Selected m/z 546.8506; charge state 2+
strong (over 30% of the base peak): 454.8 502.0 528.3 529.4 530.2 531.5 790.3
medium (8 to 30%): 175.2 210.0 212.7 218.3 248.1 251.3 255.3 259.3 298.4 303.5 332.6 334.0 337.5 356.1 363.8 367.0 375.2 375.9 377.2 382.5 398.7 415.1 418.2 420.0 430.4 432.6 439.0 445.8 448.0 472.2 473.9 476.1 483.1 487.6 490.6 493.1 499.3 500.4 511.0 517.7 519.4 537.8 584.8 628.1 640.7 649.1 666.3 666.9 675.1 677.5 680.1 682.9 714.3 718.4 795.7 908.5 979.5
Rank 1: IALELHLKR
P(correct): 0.98
Mods: none; Matched intensity: 19%; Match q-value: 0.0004; Protein match: Lysine--tRNA ligase (lysS, A0A2T5IPC8); Protein positions: 234-242; Protein's organism: Trichococcus patagoniensis; Measured neutral mass: 1091.687 Da
Peak annotations:
| m/z | ion |
|---|---|
| 175.2 | y1 |
| 666.3 | y5 |
| 334.0 | y5^2 |
| 795.7 | y6 |
| 908.5 | y7 |
| 454.8 | y7^2 |
| 979.5 | y8 |
| 298.4 | b3 |
| 677.5 | b6 |
| 790.3 | b7 |
| 537.8 | precursor-18^2 |

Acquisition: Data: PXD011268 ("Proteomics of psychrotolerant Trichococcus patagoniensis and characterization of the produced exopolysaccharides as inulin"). Sample origin: Trichococcus patagoniensis. Sample conditions: strain: DSM 18806T; material: cells; treatment: growth at 30 °C; extract: French press lysate, in-gel tryptic digest; fraction: gel slice b. Proteolysis was carried out with trypsin. The instrument was LTQ Orbitrap, and the fragmentation method was CID. The fragment scans are low resolution (about ±0.5 m/z).